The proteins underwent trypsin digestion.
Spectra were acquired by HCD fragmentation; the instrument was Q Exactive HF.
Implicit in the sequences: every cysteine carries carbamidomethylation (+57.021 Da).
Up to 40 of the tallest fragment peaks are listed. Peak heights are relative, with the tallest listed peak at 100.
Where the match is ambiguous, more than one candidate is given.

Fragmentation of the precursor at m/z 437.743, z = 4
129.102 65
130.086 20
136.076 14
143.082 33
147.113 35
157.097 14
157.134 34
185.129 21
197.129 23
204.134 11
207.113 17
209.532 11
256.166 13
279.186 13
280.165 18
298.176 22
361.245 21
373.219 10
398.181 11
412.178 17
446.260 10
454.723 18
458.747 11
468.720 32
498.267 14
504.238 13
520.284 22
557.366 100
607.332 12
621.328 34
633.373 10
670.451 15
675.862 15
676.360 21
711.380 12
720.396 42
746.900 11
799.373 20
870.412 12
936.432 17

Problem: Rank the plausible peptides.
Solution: AALAAHGEGYHIPVTLK [confident]

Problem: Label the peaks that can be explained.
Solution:
129.102 y1-H2O
130.086 y1-NH3
136.076 imm Y
143.082 b2
147.113 y1
256.166 b3
279.186 y5^2+
280.165 int. PVT-H2O
298.176 int. PVT
361.245 y3
498.267 y14^3+
557.366 y5
607.332 y11^2+
670.451 y6
675.862 y12^2+
676.360 y12^2+ isotope
711.380 y13^2+
746.900 y14^2+

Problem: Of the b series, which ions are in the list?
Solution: b2 and b3.

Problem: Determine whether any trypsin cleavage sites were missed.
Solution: None were missed.